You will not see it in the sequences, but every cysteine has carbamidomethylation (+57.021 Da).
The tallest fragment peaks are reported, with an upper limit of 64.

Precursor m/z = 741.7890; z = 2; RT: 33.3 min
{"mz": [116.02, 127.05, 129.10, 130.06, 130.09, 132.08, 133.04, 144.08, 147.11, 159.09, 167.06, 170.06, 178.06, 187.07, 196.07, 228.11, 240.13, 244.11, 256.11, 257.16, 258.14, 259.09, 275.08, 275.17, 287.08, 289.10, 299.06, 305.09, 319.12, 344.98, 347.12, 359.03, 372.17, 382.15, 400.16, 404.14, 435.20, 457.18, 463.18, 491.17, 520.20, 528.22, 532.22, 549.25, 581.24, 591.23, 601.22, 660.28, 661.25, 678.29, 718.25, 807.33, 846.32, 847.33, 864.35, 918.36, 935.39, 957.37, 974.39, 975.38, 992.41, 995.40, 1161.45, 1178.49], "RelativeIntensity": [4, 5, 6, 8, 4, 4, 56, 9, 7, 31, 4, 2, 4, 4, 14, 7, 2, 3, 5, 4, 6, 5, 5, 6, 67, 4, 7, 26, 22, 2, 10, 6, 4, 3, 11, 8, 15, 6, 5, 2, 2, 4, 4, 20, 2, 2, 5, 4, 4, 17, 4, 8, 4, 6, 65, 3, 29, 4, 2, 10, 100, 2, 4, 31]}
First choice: GSCWGAGEENCQK (very high, 99%)
Intensity explained: 83%
Backbone bonds with an ion: 10 of 12
Protein match: Epidermal growth factor receptor (EGFR, P00533)
Location: 197-209
Measured neutral mass: 1481.563 Da
Order not fixed by the main ion series: G1-C3
Fragment ions: 127.05 b2-18 | 129.10 y1-18 | 130.09 y1-17 | 133.04 C(cam) immonium | 147.11 y1 | 159.09 W immonium | 187.07 int GE | 244.11 int WG | 257.16 y2-18 | 258.14 y2-17 | 275.08 int NC | 275.17 y2 | 287.08 b3-18 | 289.10 int CQ | 305.09 b3 | 319.12 int CW-28 | 347.12 int CW | 372.17 int WGAG | 404.14 int CWG | 435.20 y3 | 463.18 a4 | 491.17 b4 | 532.22 y4-17 | 549.25 y4 | 581.24 y10-17^2+ | 601.22 b6-18 | 660.28 y5-18 | 678.29 y5 | 807.33 y6 | 847.33 y7-17 | 864.35 y7 | 918.36 y8-17 | 935.39 y8 | 974.39 y9-18 | 975.38 y9-17 | 992.41 y9 | 1161.45 y10-17 | 1178.49 y10

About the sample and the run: The sample was obtained from Homo sapiens. Experimental condition: material: cells; genotype: wild type EGFR; extract: EGFR immunoprecipitate; method: AP-MS, Q Exactive. The experiment used HCD for fragmentation.